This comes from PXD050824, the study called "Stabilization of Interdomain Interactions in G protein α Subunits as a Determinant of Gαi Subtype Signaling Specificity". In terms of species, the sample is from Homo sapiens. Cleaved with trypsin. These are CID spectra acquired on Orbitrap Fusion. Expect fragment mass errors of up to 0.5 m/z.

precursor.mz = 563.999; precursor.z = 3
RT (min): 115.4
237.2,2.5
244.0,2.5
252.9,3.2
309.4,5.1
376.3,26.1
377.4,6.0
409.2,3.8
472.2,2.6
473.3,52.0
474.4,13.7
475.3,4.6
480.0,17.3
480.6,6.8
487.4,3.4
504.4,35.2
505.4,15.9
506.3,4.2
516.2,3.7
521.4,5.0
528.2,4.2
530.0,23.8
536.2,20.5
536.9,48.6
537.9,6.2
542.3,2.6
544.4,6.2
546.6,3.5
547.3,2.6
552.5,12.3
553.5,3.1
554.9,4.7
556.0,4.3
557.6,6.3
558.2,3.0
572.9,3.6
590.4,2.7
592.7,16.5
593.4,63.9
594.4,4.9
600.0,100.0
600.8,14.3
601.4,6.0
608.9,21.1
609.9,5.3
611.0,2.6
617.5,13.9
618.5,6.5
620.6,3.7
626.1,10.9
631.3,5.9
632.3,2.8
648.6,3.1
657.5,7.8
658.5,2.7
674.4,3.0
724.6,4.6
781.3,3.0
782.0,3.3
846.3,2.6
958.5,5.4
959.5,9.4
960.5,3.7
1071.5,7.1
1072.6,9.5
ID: [+229.1629]-FQILLDPEEK[+229.1629]
Match confidence: very likely, 90%
Next best: nothing close
Modifications: a TMT 6/10/11-plex tag on the N-terminus and a TMT 6/10/11-plex tag on K10
Matched intensity: 26%
Protein: Protein unc-45 homolog A (UNC45A, Q9H3U1)
Precursor neutral mass: 1688.975 Da
Order not shown by the fragments: Q2-I3, L4-E9
Peaks accounted for: {"y(1)": 376.3, "y(7)": 1072.6, "y(7)++": 536.9, "y(9)++": 657.5, "y(3)-NH3": 617.5, "b(3)-NH3": 601.4, "a(3)": 590.4, "y(8)++ or b(8)++": 593.4, "y(6) or b(6)": 959.5}